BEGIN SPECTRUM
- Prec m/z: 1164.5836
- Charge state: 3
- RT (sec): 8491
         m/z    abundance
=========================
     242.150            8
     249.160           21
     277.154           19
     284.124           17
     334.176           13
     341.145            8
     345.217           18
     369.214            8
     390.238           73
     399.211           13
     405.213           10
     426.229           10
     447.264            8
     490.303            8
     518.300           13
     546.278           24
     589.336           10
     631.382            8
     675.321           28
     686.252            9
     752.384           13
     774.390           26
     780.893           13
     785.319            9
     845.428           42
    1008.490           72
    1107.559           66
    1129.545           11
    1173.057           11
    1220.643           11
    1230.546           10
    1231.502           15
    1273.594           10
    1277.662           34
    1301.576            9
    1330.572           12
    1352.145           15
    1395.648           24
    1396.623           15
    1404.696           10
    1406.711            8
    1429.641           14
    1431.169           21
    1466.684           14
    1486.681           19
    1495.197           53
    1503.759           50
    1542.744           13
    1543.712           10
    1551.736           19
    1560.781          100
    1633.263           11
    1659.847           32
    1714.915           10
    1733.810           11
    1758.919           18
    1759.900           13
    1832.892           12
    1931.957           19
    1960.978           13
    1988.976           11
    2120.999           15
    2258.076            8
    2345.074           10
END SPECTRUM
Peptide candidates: {"LLYLGAASGTTVSHC[Carbamidomethyl]SDVVGPEGIVYAVEFSHR": 0.99}
Modified residues: carbamidomethylation on C15
Molecular formula: C155H239N41O49S
Calculated mass: 3490.7191 Da
Precursor error: +2.8 ppm
Matched intensity: 76%
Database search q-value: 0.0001
Peaks accounted for: 242.150 internal LGA, 249.160 internal LY-CO, 277.154 internal LY, 284.124 internal GPE, 334.176 internal YLG, 341.145 internal GPEG, 390.238 b3, 399.211 y3, 405.213 internal YLGA, 447.264 internal LYLG, 546.278 y4, 631.382 b6, 675.321 y5, 752.384 y13²⁺, 774.390 y6, 780.893 y14²⁺, 845.428 y7, 1008.490 y8, 1107.559 y9, 1129.545 y20²⁺, 1173.057 y21²⁺, 1220.643 y10, 1277.662 y11, 1352.145 y25²⁺, 1395.648 y26²⁺, 1406.711 y12, 1431.169 y27²⁺, 1495.197 y29²⁺, 1503.759 y13, 1560.781 y14, 1659.847 y15, 1733.810 b17, 1758.919 y16, 1832.892 b18, 1931.957 b19, 1960.978 y18, 1988.976 b20, 2120.999 y19, 2258.076 y20

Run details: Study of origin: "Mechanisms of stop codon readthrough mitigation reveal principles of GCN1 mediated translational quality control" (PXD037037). Organisms in this study: Caenorhabditis elegans and Homo sapiens. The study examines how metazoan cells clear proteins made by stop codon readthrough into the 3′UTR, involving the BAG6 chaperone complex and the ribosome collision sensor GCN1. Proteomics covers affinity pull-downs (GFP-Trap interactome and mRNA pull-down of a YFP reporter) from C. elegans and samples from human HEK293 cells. Protease used: trypsin. Instrument = Q Exactive HF; fragmentation = HCD.